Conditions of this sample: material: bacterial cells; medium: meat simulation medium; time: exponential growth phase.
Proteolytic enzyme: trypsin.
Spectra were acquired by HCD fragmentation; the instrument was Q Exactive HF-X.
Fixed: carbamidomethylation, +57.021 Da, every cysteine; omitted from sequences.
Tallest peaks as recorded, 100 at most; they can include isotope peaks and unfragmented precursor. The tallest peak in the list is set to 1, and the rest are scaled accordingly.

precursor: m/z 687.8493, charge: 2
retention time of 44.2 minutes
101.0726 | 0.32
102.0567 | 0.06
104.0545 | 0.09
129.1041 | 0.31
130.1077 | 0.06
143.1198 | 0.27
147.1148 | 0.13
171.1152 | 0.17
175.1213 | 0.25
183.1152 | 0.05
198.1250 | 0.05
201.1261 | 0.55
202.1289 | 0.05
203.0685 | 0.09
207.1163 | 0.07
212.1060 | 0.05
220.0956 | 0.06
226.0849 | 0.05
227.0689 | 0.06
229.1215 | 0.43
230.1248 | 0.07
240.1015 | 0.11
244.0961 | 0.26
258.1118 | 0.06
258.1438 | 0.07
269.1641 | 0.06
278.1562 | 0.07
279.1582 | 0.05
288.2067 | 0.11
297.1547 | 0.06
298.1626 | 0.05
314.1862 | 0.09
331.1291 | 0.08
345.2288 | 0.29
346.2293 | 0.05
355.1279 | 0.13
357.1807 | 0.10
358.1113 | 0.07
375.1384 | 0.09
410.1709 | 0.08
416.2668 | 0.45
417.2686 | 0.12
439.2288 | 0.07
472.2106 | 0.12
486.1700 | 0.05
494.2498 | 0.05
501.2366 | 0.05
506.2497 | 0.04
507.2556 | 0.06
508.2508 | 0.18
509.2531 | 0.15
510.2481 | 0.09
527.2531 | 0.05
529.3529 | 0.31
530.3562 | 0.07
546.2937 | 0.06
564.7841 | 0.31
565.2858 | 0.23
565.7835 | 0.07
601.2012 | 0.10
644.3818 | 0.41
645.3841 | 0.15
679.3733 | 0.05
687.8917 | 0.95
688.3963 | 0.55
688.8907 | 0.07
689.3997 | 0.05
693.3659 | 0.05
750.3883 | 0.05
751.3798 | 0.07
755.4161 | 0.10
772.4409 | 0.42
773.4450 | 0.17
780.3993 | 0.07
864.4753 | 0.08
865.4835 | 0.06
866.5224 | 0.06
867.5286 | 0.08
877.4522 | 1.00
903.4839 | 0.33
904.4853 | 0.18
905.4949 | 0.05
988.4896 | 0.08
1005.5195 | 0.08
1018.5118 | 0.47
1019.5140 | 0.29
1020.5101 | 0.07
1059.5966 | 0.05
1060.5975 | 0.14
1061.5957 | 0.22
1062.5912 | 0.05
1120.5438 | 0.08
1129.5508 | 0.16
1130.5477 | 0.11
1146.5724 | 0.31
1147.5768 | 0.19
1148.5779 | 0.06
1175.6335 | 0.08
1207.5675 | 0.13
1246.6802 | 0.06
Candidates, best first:
- VEQDMQDIAGLR: very high, 99%
Mods: none
Calculated mass: 1373.6609 Da
Precursor mass error: +16.8 ppm
Explained intensity: 55%
Bond coverage: 10 of 11
Protein match: GTP pyrophosphokinase family protein (RAK27_07550, A0AAW9K8B3)
Location: 66-77
Residues whose order the peaks leave open: V1-E2
Labelled peaks: 101.0726 [Imm-Q], 102.0567 [Imm-E], 104.0545 [Imm-M], 143.1198 [int GL-CO], 171.1152 [int GL], 175.1213 [y1+], 201.1261 [a2+], 202.1289 [a2+ isotope], 229.1215 [b2+], 230.1248 [b2+ isotope], 240.1015 [int EQ-H2O], 244.0961 [int QD], 258.1118 [int EQ], 288.2067 [y2+], 345.2288 [y3+], 346.2293 [y3+ isotope], 357.1807 [b3+], 375.1384 [int QDM], 416.2668 [y4+], 417.2686 [y4+ isotope], 472.2106 [b4+], 529.3529 [y5+], 530.3562 [y5+ isotope], 564.7841 [y10-H2O++], 565.2858 [y10-H2O++ isotope], 565.7835 [y10-H2O++ 2nd isotope], 644.3818 [y6+], 645.3841 [y6+ isotope], 755.4161 [y7-NH3+], 772.4409 [y7+], 773.4450 [y7+ isotope], 903.4839 [y8+], 904.4853 [y8+ isotope], 905.4949 [y8+ 2nd isotope], 1018.5118 [y9+], 1019.5140 [y9+ isotope], 1020.5101 [y9+ 2nd isotope], 1129.5508 [y10-NH3+], 1130.5477 [y10-NH3+ isotope], 1146.5724 [y10+], 1147.5768 [y10+ isotope], 1148.5779 [y10+ 2nd isotope]